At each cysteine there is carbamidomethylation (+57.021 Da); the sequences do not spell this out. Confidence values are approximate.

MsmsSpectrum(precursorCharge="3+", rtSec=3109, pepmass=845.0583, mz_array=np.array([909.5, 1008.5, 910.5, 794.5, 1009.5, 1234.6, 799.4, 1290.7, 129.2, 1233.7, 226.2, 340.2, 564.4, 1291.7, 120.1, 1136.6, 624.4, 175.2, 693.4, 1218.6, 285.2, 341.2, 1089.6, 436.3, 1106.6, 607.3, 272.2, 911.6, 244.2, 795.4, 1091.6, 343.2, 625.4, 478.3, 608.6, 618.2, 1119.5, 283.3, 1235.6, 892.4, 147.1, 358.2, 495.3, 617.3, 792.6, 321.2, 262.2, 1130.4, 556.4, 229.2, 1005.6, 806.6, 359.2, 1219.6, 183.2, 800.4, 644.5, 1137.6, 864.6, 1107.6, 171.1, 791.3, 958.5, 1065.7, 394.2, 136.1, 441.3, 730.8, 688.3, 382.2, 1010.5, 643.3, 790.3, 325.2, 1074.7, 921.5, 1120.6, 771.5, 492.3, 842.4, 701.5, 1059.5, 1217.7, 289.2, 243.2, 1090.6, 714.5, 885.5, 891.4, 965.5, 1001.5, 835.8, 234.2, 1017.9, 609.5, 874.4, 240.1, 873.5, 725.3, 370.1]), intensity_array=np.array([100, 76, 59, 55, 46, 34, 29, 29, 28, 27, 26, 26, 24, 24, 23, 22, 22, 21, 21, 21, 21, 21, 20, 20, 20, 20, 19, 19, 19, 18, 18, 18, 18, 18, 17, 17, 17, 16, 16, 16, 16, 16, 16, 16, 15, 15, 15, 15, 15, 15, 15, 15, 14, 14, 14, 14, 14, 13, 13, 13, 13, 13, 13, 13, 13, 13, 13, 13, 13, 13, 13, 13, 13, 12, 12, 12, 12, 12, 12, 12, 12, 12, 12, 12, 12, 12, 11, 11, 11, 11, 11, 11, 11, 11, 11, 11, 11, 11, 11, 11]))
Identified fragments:
| m/z | ion |
|---|---|
| 175.2 | y1 |
| 289.2 | y2 |
| 436.3 | y3 |
| 564.4 | y4 |
| 693.4 | y5 |
| 794.5 | y6 |
| 909.5 | y7 |
| 1008.5 | y8 |
| 1136.6 | y9 |
| 1233.7 | y10 |
| 1290.7 | y11 |
| 171.1 | b2 |
| 285.2 | b3 |
| 382.2 | b4 |
| 495.3 | b5 |
| 624.4 | b6 |
| 885.5 | b8 |
| 272.2 | y2-NH3 |
| 891.4 | y7-H2O |
| 1119.5 | y9-NH3 |
| 607.3 | b6-NH3 |
| 958.5 | a9 |
| 120.1 | immonium F |
| 795.4 | y6+i |
| 910.5 | y7+i |
| 1009.5 | y8+i |
| 1120.6 | y9-NH3+i |
| 1137.6 | y9+i |
| 1291.7 | y11+i |
What it could be:
1. LGNPLETCTEQGPQVDTEQFNR (very strong)
Modified residues: only the fixed ones
Formula: C105H165N31O40S
Error: -0.8 ppm
Intensity explained: 42%
Source protein: Aldehyde dehydrogenase domain-containing protein (A0A913Y784)
Protein positions: 319-340
Organism: Exaiptasia diaphana
Observed mass: 2532.153 Da
Residues the ladder does not order: L1-G2, T7-C8, T9-Q11

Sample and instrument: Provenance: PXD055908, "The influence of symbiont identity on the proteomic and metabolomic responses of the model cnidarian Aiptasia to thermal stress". The sample was sourced from Exaiptasia diaphana. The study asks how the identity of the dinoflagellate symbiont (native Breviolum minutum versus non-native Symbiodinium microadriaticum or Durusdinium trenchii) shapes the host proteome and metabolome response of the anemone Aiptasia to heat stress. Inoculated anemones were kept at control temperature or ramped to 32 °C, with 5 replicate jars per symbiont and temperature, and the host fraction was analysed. Experimental condition: material: host tissue fraction (symbionts removed). Peptides were produced with trypsin as the protease. MS2 spectra: HCD, acquired on Orbitrap Fusion Lumos. Expect fragment mass errors of up to 0.5 m/z.